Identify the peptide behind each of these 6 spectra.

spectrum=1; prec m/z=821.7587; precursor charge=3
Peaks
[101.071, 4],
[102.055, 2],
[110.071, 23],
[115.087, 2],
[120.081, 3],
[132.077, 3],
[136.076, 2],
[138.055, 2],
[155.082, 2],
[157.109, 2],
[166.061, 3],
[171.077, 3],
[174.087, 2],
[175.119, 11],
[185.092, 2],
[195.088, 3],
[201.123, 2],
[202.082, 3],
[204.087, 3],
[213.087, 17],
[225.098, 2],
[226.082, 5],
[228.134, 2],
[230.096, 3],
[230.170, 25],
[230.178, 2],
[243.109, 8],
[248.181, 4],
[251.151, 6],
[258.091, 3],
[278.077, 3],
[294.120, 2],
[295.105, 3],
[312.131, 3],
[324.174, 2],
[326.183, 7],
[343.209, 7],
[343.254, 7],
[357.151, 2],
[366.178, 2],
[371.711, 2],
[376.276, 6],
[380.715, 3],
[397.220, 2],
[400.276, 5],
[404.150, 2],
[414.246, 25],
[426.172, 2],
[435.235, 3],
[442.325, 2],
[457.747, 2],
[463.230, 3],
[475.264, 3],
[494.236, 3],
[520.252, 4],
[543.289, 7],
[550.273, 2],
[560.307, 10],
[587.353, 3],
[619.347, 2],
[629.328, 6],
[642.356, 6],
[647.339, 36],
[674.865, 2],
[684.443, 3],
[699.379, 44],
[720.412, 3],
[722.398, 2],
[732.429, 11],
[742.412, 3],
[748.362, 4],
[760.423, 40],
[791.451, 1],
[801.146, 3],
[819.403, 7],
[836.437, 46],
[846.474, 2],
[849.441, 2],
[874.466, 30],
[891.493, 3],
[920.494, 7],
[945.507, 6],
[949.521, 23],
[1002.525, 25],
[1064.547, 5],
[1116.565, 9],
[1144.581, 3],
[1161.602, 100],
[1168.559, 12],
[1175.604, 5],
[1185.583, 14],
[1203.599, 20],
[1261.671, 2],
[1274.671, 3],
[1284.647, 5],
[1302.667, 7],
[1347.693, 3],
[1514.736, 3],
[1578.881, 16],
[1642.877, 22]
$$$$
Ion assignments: 175.119: y1 +R, 343.209: y3 +PA, 414.246: y4 +A, 543.289: y5 +E, 642.356: y6 +V, 699.379: y7 +G, 836.437: y8 +H, 949.521: y9 +I, 475.264: y9 2+, 1064.547: y10 +D, 1161.602: y11 +P, 1347.693: y13 +SV, 343.254: b1 +(+229.16)-L, 400.276: b2 +G, 560.307: b3 +C(+57.02), 647.339: b4 +S, 760.423: b5 +L, 874.466: b6 +N, 1002.525: b7 +Q, 1116.565: b8 +N, 1203.599: b9 +S, 1302.667: b10 +V, 1514.736: b12 +PD, 157.109: y1-H2O, 326.183: y3-NH3, 397.220: y4-NH3, 1144.581: y11-NH3, 629.328: b4-H2O, 742.412: b5-H2O, 1185.583: b9-H2O, 1284.647: b10-H2O, 619.347: a4, 732.429: a5, 846.474: a6, 1175.604: a9, 1274.671: a10, 174.087: int NS-CO, 185.092: int PD-CO, 195.088: int HG, 201.123: int SL, 202.082: int NS, 213.087: int PD, 228.134: int LN, 243.109: int NQ, 251.151: int IH, 357.151: int NQN, 366.178: int DIH, 463.230: int PDIH, 520.252: int PDIHG, 101.071: Q immonium, 102.055: E immonium, 110.071: H immonium, 230.170: tag ion
Leading candidate: (+229.16)-LGC(+57.02)SLNQNSVPDIHGVEAPAR
Conf.: very high
Next best: -
Theoretical neutral mass: 2462.2539 Da
Mass error: +0.2 ppm
From protein: Dystroglycan 1 (DAG1, Q14118)
Species: Homo sapiens
Observed mass: 2462.254 Da
Order not fixed by the main ion series: P19-A20

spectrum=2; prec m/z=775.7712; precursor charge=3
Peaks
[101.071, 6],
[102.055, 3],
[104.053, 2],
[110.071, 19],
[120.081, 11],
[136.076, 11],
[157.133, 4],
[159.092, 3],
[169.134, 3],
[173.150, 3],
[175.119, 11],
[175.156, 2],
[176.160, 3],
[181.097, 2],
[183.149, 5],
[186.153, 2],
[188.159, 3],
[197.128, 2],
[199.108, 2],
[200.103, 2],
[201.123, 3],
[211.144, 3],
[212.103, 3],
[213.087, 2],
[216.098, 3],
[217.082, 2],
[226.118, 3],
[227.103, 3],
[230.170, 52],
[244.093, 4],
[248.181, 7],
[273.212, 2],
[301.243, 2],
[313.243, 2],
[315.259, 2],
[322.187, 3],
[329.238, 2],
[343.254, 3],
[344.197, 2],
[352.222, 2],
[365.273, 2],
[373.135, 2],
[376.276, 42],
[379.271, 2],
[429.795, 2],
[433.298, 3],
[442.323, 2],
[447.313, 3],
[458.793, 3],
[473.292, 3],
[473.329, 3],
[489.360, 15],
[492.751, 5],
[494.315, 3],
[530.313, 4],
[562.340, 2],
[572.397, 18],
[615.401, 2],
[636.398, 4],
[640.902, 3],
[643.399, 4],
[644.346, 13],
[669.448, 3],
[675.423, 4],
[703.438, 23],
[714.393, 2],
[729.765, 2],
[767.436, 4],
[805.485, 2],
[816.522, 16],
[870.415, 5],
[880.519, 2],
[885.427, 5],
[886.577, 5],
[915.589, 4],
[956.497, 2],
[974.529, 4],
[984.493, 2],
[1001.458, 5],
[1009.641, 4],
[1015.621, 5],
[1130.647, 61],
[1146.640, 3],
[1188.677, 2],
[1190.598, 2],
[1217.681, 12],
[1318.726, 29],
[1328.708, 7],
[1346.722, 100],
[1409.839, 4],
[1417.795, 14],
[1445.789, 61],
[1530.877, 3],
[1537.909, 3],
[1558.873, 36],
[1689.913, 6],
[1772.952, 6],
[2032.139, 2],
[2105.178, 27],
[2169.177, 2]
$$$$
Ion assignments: 376.276: y1 +K(+229.16), 489.360: y2 +I, 636.398: y3 +M(+15.99), 767.436: y4 +M, 880.519: y5 +L, 379.271: b3 2+ +(+229.16)-GK(+229.16)I, 886.577: b4 +E, 1015.621: b5 +E, 1130.647: b6 +D, 1217.681: b7 +S, 1346.722: b8 +E, 1445.789: b9 +V, 1558.873: b10 +L, 1689.913: b11 +M, 572.397: y3-CH4SO, 703.438: y4-CH4SO, 816.522: y5-CH4SO, 915.589: y6-CH4SO, 1328.708: b8-H2O, 714.393: b9-H2O 2+, 1772.952: b12-CH4SO, 1318.726: a8, 1417.795: a9, 1530.877: a10, 217.082: int SE, 102.055: E immonium, 104.053: M immonium, 230.170: tag ion
Leading candidate: (+229.16)-GK(+229.16)IEEDSEVLMM(+15.99)IK(+229.16)
Conf.: very high
Next best: -
Theoretical neutral mass: 2324.2940 Da
Mass error: -1.0 ppm
From protein: Protein CutA (CUTA, O60888)
Species: Homo sapiens
Observed mass: 2324.292 Da
Order not fixed by the main ion series: G1-I3

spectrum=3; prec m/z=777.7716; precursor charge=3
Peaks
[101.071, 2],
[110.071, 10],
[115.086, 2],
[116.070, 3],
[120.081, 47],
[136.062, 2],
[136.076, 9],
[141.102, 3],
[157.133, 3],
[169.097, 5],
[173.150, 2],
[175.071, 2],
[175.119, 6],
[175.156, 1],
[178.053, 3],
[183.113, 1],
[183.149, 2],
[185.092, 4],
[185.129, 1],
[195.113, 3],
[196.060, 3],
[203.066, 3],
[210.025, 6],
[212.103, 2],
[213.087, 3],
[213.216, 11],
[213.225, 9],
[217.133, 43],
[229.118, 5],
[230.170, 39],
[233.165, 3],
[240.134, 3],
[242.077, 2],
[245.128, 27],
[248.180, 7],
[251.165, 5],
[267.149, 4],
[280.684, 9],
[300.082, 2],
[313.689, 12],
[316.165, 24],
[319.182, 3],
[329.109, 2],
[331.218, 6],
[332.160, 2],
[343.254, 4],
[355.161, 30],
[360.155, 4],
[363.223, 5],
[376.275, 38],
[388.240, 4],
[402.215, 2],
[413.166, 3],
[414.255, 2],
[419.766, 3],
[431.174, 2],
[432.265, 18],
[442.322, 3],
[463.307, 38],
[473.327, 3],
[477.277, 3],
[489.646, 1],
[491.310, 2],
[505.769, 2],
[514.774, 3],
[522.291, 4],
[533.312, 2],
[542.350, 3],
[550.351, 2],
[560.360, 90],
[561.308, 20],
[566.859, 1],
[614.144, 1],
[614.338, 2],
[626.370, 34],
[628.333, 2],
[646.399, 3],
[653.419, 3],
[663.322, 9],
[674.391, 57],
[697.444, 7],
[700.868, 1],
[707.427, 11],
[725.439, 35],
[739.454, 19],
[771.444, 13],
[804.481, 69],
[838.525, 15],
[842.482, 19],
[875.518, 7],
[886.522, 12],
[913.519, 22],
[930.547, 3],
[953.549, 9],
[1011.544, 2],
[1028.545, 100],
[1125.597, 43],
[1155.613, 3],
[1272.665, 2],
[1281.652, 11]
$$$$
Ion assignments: 376.275: y1 +K(+229.16), 463.307: y2 +S, 560.360: y3 +P, 280.684: y3 2+, 707.427: y4 +F, 804.481: y5 +P, 875.518: y6 +A, 331.218: b1 +(+229.16)-T, 432.265: b2 +T, 561.308: b3 +E, 674.391: b4 +L, 771.444: b5 +P, 842.482: b6 +A, 913.519: b7 +A, 1028.545: b8 +D, 1125.597: b9 +P, 1272.665: b10 +F, 542.350: y3-H2O, 414.255: b2-H2O, 533.312: a3, 646.399: a4, 141.102: int PA-CO, 157.133: int AL-CO, 169.097: int PA, 185.092: int PS, 185.129: int AL, 213.087: int DP, 217.133: int PF-CO, 240.134: int PAA, 245.128: int PF, 316.165: int PFA, 332.160: int FPS, 355.161: int PAAD, 360.155: int DPF, 120.081: F immonium, 230.170: tag ion
Leading candidate: (+229.16)-TTELPAADPFALAPFPSK(+229.16)
Conf.: very high
Next best: -
Theoretical neutral mass: 2330.2928 Da
Mass error: +0.1 ppm
From protein: Uncharacterized protein FLJ45252 (Q6ZSR9)
Species: Homo sapiens
Observed mass: 2330.293 Da
Order not fixed by the main ion series: A11-L12

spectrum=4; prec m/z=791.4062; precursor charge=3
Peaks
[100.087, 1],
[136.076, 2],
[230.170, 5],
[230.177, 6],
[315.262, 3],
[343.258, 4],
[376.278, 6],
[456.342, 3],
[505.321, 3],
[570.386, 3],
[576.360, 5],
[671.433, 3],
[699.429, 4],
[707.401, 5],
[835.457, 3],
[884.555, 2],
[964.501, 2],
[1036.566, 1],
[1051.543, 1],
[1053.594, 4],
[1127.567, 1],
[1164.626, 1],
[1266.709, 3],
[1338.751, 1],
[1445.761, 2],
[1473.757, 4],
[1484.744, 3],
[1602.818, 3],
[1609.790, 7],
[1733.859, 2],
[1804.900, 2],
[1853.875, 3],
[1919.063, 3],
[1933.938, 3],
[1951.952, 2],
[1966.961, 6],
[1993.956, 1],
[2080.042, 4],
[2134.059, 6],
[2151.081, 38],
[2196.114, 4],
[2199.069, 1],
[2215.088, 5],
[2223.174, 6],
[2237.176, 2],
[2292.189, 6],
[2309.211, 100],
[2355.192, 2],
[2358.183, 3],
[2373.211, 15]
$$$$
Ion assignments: 376.278: y1 +K(+229.16), 505.321: y2 +E, 576.360: y3 +A, 707.401: y4 +M, 835.457: y5 +Q, 964.501: y6 +E, 1127.567: y7 +Y, 343.258: b1 +(+229.16)-I, 456.342: b2 +L, 570.386: b3 +N, 699.429: b4 +E, 1609.790: y11-CH4SO, 1053.594: b7-CH4SO, 1473.757: b10-CH4SO, 315.262: a1, 671.433: a4, 136.076: Y immonium, 230.170: tag ion
Leading candidate: (+229.16)-ILNEM(+15.99)RDQYEQMAEK(+229.16)
Conf.: high
Next best: -
Theoretical neutral mass: 2371.1918 Da
Mass error: +2.1 ppm
From protein: Keratin, type I cytoskeletal 16 (KRT16, P08779)
Species: Homo sapiens
Observed mass: 2371.197 Da
Order not fixed by the main ion series: M5-Q8

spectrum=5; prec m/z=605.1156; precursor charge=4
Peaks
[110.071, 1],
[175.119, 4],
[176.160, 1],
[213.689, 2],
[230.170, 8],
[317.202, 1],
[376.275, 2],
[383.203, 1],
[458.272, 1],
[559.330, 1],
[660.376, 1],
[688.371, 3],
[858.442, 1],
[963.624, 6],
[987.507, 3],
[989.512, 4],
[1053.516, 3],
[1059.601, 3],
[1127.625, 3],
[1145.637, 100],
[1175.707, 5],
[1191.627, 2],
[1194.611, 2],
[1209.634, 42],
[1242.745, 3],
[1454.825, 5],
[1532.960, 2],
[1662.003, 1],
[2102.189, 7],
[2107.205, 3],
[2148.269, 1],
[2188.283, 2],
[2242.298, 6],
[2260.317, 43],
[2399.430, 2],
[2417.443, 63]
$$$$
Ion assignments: 376.275: y1 +K(+229.16), 963.624: y4 +TK(+229.16)E, 1175.707: y6 +PD, 1532.960: y7 +K(+229.16), 1662.003: y8 +E, 1242.745: b7, 1454.825: b9 +PD, 2417.443: p, 230.170: tag ion
Leading candidate: (+42.01)-AGEK(+229.16)VEK(+229.16)PDTK(+229.16)EK(+229.16)
Conf.: high
Next best: -
Theoretical neutral mass: 2416.4349 Da
Mass error: -0.6 ppm
From protein: Large ribosomal subunit protein eL6 (RPL6, Q02878)
Species: Homo sapiens
Observed mass: 2416.433 Da
Order not fixed by the main ion series: A1-V5, P8-D9, T10-E12

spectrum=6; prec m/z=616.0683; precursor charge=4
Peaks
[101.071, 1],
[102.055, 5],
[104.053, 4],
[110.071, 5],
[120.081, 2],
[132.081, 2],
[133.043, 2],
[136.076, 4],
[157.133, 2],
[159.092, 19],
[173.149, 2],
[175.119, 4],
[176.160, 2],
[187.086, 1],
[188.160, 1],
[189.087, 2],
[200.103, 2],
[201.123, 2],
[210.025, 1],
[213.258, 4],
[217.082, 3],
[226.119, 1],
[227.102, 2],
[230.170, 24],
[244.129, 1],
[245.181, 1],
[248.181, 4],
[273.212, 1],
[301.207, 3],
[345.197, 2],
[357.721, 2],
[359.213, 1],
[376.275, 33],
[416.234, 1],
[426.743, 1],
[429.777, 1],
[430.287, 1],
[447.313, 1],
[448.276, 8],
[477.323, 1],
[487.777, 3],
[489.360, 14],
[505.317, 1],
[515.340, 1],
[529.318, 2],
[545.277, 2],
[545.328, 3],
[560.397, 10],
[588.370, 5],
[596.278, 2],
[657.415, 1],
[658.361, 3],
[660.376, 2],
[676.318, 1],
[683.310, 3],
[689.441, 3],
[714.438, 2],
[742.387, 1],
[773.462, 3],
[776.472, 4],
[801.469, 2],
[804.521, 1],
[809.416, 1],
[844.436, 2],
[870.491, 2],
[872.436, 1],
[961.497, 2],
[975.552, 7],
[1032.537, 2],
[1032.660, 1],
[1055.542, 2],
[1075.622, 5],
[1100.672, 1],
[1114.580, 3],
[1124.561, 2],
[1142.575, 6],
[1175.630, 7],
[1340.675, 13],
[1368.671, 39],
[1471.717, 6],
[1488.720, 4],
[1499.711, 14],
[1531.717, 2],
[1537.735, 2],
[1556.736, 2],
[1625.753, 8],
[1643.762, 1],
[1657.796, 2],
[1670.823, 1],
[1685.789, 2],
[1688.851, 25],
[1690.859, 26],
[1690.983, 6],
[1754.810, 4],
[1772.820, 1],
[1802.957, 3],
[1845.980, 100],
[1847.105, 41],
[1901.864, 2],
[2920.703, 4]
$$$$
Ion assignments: 376.275: y1 +K(+229.16), 489.360: y2 +I, 245.181: y2 2+, 560.397: y3 +A, 689.441: y4 +E, 776.472: y5 +S, 345.197: b1 +(+229.16)-D, 1055.542: b8, 1142.575: b9 +S, 1368.671: b11 +PE, 1499.711: b12 +M, 1685.789: b13 +W, 1772.820: b14 +S, 1901.864: b15 +E, 1124.561: b9-H2O, 1754.810: b14-H2O, 1114.580: a9, 1340.675: a11, 1471.717: a12, 1657.796: a13, 226.119: int PGA, 102.055: E immonium, 104.053: M immonium, 159.092: W immonium, 230.170: tag ion
Leading candidate: (+229.16)-DNTRPGANSPEMWSEAIK(+229.16)
Conf.: very high
Next best: -
Theoretical neutral mass: 2460.2473 Da
Mass error: -1.3 ppm
From protein: ATP-dependent RNA helicase DDX1 (DDX1, Q92499)
Species: Homo sapiens
Observed mass: 2460.244 Da
Order not fixed by the main ion series: N2-N8, P10-E11

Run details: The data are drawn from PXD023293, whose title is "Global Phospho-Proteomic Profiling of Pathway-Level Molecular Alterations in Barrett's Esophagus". Organism: Homo sapiens. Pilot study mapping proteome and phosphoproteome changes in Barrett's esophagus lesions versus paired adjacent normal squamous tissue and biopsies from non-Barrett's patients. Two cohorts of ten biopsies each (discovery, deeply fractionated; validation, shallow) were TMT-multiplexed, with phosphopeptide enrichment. Protein digestion was performed with trypsin. The mass spectrometer used for acquisition was Q Exactive HF-X. Note that fragments of known charge are reported as if singly charged.